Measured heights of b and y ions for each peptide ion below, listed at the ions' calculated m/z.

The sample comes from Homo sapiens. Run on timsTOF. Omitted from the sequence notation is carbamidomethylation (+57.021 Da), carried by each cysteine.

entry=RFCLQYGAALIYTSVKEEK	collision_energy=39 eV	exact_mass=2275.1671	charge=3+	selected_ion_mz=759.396
316.6843 -- 38 "y5++"
353.1787 -- 351 "b5++"
360.2003 -- 426 "y6++"
405.1980 -- 426 "y3"
410.7242 -- 380 "y7++"
434.7104 -- 330 "b6++"
463.2211 -- 339 "b7++"
464.2075 -- 263 "b3"
492.2558 -- 289 "y8++"
498.7396 -- 481 "b8++"
533.2930 -- 309 "y4"
534.2582 -- 527 "b9++"
548.7979 -- 999 "y9++"
577.2915 -- 464 "b4"
590.8002 -- 548 "b10++"
632.3614 -- 460 "y5"
640.8585 -- 201 "y11++"
647.3423 -- 360 "b11++"
705.3501 -- 430 "b5"
719.3934 -- 196 "y6"
820.4411 -- 426 "y7"
868.4134 -- 247 "b6"
925.4349 -- 581 "b7"
983.5044 -- 615 "y8"
996.4720 -- 242 "b8"
1001.0168 -- 100 "b17++"
1065.5381 -- 255 "b18++"
1067.5092 -- 284 "b9"
1096.5885 -- 468 "y9"
1180.5931 -- 301 "b10"
1209.6725 -- 163 "y10"
1293.6772 -- 163 "b11"
//

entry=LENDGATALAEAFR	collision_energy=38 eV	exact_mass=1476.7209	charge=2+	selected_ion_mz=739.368
243.1339 -- 325 "b2"
322.1874 -- 308 "y2"
357.1768 -- 360 "b3"
393.2245 -- 280 "y3"
472.2038 -- 405 "b4"
522.2671 -- 325 "y4"
529.2253 -- 314 "b5"
593.3042 -- 605 "y5"
600.2624 -- 485 "b6"
701.3101 -- 519 "b7"
706.3882 -- 542 "y6"
777.4254 -- 953 "y7"
878.4730 -- 999 "y8"
949.5101 -- 474 "y9"
956.4683 -- 211 "b10"
1006.5316 -- 51 "y10"
1121.5586 -- 508 "y11"
1235.6014 -- 468 "y12"
1364.6440 -- 200 "y13"
//

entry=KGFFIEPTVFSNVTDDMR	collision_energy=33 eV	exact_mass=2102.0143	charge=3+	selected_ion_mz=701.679
627.3319 -- 999 "b11++"
637.2610 -- 956 "y5"
722.3872 -- 827 "b6"
937.4044 -- 365 "y8"
1019.5560 -- 505 "b9"
//